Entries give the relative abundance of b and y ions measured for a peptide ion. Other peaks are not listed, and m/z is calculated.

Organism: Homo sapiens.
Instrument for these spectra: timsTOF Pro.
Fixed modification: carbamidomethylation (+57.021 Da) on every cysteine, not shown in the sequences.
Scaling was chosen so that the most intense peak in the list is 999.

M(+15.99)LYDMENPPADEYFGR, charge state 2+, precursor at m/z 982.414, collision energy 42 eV
232.140  458 (y2);
261.127  464 (b2);
379.209  423 (y3);
424.190  952 (b3);
539.217  635 (b4);
542.272  564 (y4);
670.258  294 (b5);
671.315  494 (y5);
786.342  405 (y6);
799.300  370 (b6);
913.343  523 (b7);
954.432  588 (y8);
1051.484  999 (y9);
1165.527  112 (y10);
1294.570  564 (y11);
1425.610  359 (y12);
1540.637  247 (y13)

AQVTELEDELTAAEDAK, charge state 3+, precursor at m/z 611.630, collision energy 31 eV
218.150  962 (y2);
333.177  851 (y3);
400.219  725 (b4);
462.219  747 (y4);
533.257  999 (y5);
596.272  718 (y11++);
604.294  880 (y6);
642.346  696 (b6);
705.341  592 (y7);
771.388  385 (b7);
818.425  185 (y8);
886.415  614 (b8);
1062.495  385 (y10);
1304.622  481 (y12);
1433.664  621 (y13)

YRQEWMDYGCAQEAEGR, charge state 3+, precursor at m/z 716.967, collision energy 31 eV
561.263  916 (y5);
689.321  989 (y6);
760.358  583 (y7);
977.411  999 (y9);
1009.420  593 (b7)

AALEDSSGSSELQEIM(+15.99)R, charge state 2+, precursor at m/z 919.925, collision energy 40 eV
500.235  964 (b5);
587.267  317 (b6);
674.299  999 (b7);
692.340  893 (y5);
818.353  599 (b9);
934.466  423 (y7);
1108.530  223 (y9);
1165.552  494 (y10);
1252.584  376 (y11);
1339.616  247 (y12);
1454.643  623 (y13);
1517.697  646 (b15)

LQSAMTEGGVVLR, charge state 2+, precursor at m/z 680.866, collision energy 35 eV
242.150  157 (b2);
288.203  227 (y2);
329.182  450 (b3);
387.271  258 (y3);
400.219  271 (b4);
531.260  313 (b5);
600.383  439 (y6);
632.307  171 (b6);
729.425  266 (y7);
761.350  185 (b7);
830.473  649 (y8);
875.393  204 (b9);
961.514  358 (y9);
1032.551  258 (y10);
1073.530  31 (b11);
1119.583  999 (y11);
1186.614  221 (b12)

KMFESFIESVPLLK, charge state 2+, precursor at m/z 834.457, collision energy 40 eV
260.197  592 (y2);
470.334  823 (y4);
536.254  694 (b4);
569.402  897 (y5);
656.434  999 (y6);
770.354  731 (b6);
785.477  870 (y7);
898.561  518 (y8);
1012.481  472 (b8);
1045.629  472 (y9);
1099.513  537 (b9);
1132.661  647 (y10);
1198.581  537 (b10);
1261.704  749 (y11);
1408.772  389 (y12);
1539.813  240 (y13)

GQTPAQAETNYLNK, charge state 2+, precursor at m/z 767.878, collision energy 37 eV
287.135  999 (b3);
455.225  900 (b5);
752.394  673 (y6);
952.473  524 (y8);
1080.532  445 (y9);
1248.622  831 (y11);
1349.670  307 (y12)

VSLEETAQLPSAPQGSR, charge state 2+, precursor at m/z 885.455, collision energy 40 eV
544.284  900 (y5);
659.325  327 (b6);
702.353  555 (y7);
730.362  333 (b7);
799.406  999 (y8);
858.420  333 (b8);
912.490  586 (y9);
1040.548  481 (y10);
1212.633  234 (y12)

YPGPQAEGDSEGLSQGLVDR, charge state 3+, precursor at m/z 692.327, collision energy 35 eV
290.146  164 (y2);
389.214  397 (y3);
502.298  534 (y4);
543.256  188 (b5);
559.320  999 (y5);
614.293  179 (b6);
687.378  734 (y6);
743.336  250 (b7);
774.410  534 (y7);
800.357  274 (b8);
887.495  185 (y8);
915.384  286 (b9);
944.516  250 (y9);
1002.416  191 (b10);
1073.559  101 (y10);
1131.459  149 (b11);
1188.480  477 (b12);
1301.564  188 (b13)

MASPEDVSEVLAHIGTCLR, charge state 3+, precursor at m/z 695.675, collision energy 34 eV
606.303  636 (y5);
678.359  999 (y12++);
719.387  669 (y6);
849.928  438 (y15++);
856.446  503 (y7);
898.454  735 (y16++);
927.483  487 (y8);
941.970  660 (y17++);
1268.678  363 (y11)

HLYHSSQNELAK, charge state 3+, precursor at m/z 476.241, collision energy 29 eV
331.234  668 (y3);
363.172  718 (b6++);
414.214  649 (b3);
427.201  999 (b7++);
484.223  612 (b8++);
507.254  506 (y9++);
548.744  631 (b9++);
551.273  606 (b4);
574.320  580 (y5);
645.328  724 (y11++);
789.410  674 (y7);
876.442  518 (y8);
967.438  674 (b8);
1096.481  56 (b9)